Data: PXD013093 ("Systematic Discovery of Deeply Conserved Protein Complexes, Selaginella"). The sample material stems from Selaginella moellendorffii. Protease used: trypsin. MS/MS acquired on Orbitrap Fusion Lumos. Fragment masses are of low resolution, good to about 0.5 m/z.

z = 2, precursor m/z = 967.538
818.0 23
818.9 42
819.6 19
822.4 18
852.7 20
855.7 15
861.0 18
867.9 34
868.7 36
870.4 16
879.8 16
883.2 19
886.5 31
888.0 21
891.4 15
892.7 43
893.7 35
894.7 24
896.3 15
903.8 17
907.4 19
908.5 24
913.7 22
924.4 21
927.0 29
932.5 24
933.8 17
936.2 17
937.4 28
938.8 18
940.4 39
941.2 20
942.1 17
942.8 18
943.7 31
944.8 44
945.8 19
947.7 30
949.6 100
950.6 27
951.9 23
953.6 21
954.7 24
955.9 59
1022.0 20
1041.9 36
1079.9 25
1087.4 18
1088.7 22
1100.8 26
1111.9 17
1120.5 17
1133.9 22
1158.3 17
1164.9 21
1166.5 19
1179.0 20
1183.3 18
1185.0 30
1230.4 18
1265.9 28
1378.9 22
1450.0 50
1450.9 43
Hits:
1. VKEQAISVLSELFSQQK | 90%
Share of listed intensity explained: 15%
Bonds covered: 7 of 16
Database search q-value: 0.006
What each peak is: 855.7 b8, 879.8 y7, 1079.9 y9, 1179.0 y10, 1185.0 b11, 1265.9 y11, 1378.9 y12, 1450.0 y13, 1450.9 y13 M+1